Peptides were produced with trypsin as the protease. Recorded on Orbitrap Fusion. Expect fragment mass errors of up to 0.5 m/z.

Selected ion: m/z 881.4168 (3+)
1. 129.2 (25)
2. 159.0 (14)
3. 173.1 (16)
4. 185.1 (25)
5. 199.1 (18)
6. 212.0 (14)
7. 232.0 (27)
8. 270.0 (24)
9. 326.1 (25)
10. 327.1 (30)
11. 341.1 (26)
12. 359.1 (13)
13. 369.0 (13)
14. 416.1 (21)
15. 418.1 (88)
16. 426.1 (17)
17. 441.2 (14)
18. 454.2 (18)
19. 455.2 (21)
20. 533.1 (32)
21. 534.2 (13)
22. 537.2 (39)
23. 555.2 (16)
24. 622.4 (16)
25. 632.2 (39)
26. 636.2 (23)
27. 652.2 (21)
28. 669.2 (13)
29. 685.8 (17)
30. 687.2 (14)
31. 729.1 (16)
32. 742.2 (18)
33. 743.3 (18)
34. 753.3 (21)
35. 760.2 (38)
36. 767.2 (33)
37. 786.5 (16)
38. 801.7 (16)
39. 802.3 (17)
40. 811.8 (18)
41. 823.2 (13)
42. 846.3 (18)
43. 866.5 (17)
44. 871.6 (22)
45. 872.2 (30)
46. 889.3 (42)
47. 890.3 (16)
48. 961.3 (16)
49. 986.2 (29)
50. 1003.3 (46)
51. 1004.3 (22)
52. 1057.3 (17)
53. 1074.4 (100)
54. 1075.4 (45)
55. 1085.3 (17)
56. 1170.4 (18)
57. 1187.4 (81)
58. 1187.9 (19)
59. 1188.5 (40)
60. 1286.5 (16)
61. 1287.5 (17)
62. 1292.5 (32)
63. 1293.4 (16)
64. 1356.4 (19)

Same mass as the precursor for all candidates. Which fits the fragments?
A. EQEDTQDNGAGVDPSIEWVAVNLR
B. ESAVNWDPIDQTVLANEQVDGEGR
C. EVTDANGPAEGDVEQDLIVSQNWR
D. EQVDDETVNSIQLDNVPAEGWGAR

ESAVNWDPIDQTVLANEQVDGEGR, option B.

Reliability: 0.99
Peaks accounted for:
y10 1074.4
y4 418.1
y11 1187.4
y9 1003.3
y10 isotope 1075.4
y8 889.3
y6 632.2
y7 760.2
y5 533.1
y16++ 872.2
y2 232.0
b3-H2O 270.0
y9 isotope 1004.3
b12 1356.4
y11-NH3 1170.4
y7-NH3 743.3
b2-H2O 199.1
b7 802.3
y8 isotope 890.3
y12 1286.5
imm. W 159.0
b6 687.2
y5 isotope 534.2
b6-H2O 669.2
a4 359.1